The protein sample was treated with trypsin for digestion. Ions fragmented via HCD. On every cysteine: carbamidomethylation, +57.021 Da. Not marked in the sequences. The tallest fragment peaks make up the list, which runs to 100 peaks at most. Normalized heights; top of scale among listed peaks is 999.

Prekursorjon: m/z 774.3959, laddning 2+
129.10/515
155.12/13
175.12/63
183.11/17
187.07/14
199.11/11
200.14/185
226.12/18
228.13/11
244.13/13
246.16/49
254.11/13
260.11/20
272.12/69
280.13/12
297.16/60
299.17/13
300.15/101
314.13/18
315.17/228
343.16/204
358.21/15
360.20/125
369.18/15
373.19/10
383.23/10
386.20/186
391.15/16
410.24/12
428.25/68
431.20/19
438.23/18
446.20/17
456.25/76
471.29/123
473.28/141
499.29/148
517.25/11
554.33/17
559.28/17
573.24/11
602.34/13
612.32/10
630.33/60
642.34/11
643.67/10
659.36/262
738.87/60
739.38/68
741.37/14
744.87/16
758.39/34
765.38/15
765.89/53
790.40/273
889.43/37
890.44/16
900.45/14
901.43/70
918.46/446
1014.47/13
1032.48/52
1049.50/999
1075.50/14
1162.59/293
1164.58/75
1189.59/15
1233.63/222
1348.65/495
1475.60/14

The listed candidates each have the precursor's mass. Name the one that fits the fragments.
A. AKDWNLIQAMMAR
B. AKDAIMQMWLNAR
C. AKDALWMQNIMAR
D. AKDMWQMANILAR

Choice B (AKDAIMQMWLNAR). The b and y ions that match come to 7 for A, 20 for B, 11 for C and 8 for D.

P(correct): 99%
Peak assignments:
ion	m/z
y1	175.12
b2-NH3	183.11
internal DA	187.07
b2	200.14
internal LN	228.13
internal KD	244.13
y2	246.16
internal MQ	260.11
b3-H2O	297.16
internal LNA	299.17
internal DAI	300.15
b3	315.17
a4	358.21
y3	360.20
b4-NH3	369.18
internal IMQ	373.19
b4	386.20
internal MQM	391.15
internal KDAI	428.25
internal DAIM	431.20
a5	471.29
y4	473.28
b5	499.29
b6-H2O	612.32
b6	630.33
y5-NH3	642.34
y5	659.36
y12²⁺	738.87
y12²⁺ M+1	739.38
b7	758.39
prec-H2O²⁺	765.38
prec-NH3²⁺	765.89
y6	790.40
b8	889.43
y7-NH3	901.43
y7	918.46
y8-NH3	1032.48
y8	1049.50
b9	1075.50
y9	1162.59
y10	1233.63
y11	1348.65